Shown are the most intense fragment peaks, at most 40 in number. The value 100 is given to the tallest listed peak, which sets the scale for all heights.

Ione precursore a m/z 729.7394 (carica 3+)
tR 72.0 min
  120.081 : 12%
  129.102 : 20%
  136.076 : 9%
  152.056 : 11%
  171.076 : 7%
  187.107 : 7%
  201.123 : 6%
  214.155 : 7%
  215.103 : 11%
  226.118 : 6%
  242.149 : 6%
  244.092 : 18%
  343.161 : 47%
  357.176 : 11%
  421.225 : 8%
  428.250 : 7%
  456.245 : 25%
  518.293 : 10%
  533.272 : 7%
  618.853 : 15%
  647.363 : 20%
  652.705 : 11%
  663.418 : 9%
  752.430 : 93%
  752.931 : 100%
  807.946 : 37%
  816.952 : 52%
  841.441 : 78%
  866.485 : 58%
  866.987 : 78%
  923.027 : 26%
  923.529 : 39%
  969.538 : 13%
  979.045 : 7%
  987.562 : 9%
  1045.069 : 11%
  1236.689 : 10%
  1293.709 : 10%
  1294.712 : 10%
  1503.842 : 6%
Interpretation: VDQLVEPLGPGLKPPEERTI 0.99
Formula: C98H163N25O31; Theoretical neutral mass: 2186.1947 Da; Intensity explained: 87%; Protein's organism: Homo sapiens; Observed mass: 2186.196 Da; Order not fixed by the main ion series: V1-D2, P7-L8, P10-L12, P14-E16, E17-I20
Assigned peaks:
mz,ion
752.931,y(14)^2+i
752.430,y(14)^2
866.987,y(16)^2+i
841.441,y(7)
866.485,y(16)^2
816.952,y(15)^2
343.161,b(3)
923.529,y(17)^2+i
807.946,y(15)-H2O^2
923.027,y(17)^2
456.245,b(4)
647.363,y(12)^2
244.092,int. DQ
618.853,y(11)^2
969.538,y(8)
215.103,b(2)
357.176,int. DQL
1236.689,y(11)
1294.712,y(12)+i
1293.709,y(12)
518.293,y(4)
421.225,y(7)^2
187.107,a(2)
428.250,a(4)
214.155,int. QL-CO
242.149,int. QL
1503.842,y(14)

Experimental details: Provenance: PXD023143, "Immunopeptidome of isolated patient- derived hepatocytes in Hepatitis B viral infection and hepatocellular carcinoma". organism=Homo sapiens. Conditions of this sample: extract: HLA-I bound peptides (immunoprecipitation). Proteolytic digestion was not part of the sample preparation. The spectra come from Orbitrap Fusion Lumos, and fragmentation was by HCD.